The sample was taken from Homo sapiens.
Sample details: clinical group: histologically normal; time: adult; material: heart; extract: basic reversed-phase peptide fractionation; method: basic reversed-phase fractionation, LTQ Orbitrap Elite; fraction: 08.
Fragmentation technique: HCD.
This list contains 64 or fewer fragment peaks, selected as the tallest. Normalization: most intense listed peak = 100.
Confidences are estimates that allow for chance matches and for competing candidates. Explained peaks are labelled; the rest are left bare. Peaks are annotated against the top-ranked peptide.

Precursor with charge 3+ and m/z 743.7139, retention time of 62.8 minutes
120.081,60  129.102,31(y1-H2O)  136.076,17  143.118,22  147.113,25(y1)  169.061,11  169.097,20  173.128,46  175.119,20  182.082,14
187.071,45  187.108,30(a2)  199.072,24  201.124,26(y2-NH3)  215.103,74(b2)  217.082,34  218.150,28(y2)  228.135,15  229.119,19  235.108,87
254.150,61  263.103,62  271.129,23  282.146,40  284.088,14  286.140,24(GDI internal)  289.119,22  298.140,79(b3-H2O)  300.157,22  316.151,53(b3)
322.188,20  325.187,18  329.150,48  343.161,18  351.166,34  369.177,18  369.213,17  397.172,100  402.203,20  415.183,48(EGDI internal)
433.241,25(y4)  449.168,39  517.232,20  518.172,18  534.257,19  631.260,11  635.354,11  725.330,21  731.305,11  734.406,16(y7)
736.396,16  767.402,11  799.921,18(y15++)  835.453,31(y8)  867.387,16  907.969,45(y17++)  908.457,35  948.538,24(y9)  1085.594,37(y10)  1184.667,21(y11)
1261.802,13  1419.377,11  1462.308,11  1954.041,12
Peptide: VDTVSEEGDIVHLTTSITNAK (99%)
PTMs: none; Elemental formula: C94H157N25O37; Monoisotopic mass: 2228.1172 Da; Matched intensity: 34%; Bond coverage: 12 of 20; Protein match: Titin (TTN, Q8WZ42); Residues: 4296-4316; Protein's organism: Homo sapiens